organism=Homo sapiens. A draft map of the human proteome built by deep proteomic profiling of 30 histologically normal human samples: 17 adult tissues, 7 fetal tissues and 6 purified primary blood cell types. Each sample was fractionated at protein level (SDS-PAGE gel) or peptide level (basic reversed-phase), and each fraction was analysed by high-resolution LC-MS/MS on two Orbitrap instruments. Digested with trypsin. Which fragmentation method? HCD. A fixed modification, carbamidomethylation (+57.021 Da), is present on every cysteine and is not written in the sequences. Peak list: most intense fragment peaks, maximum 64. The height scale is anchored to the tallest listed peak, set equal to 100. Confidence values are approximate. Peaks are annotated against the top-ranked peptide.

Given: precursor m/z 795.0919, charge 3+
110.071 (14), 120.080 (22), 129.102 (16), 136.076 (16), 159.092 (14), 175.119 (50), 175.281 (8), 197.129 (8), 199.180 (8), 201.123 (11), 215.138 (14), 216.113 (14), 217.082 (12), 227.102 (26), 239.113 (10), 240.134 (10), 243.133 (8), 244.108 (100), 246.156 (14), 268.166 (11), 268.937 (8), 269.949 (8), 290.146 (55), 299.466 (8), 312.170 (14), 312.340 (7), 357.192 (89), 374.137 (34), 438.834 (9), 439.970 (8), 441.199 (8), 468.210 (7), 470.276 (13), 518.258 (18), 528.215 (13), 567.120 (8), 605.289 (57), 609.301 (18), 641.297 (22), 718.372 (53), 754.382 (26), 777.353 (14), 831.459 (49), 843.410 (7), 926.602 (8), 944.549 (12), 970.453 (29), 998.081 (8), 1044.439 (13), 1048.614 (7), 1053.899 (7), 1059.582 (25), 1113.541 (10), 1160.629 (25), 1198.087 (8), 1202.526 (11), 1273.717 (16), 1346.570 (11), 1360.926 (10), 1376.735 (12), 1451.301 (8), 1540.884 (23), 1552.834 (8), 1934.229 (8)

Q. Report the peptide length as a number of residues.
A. The peptide is 21 residues long.

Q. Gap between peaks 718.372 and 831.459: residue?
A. The residue mass of leucine or isoleucine (L/I) is 113.084, which matches the gap of 113.087.

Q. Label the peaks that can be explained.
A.
175.119,y1 +R
290.146,y2 +D
518.258,y4 +LD
605.289,y5 +S
718.372,y6 +L
831.459,y7 +L
944.549,y8 +I
1059.582,y9 +D
1160.629,y10 +T
1273.717,y11 +I
1540.884,y14 +PGL
244.108,b2 +GW
357.192,b3 +L
470.276,b4 +L
843.410,b7 +PEM[Oxidation]
1552.834,b14
216.113,a2
197.129,internal IT-H2O
201.123,internal LS
215.138,internal IT
217.082,internal TD
227.102,internal PE
268.166,internal PGL
374.137,internal PEM[Oxidation]
528.215,internal PEM[Oxidation]PG
641.297,internal PEM[Oxidation]PGL
159.092,immonium W

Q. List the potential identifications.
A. GWLLPEM[Oxidation]PGLITDILLSLDDR (near certain)

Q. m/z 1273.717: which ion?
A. The annotation at m/z 1273.717 is y11, which stands for the last 11 residues (ITDILLSLDDR), charge 1+.

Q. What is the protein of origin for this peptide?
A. Methanethiol oxidase (SELENBP1, Q13228), residues 300 to 320.

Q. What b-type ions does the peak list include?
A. b2, b3, b4, b7 and b14.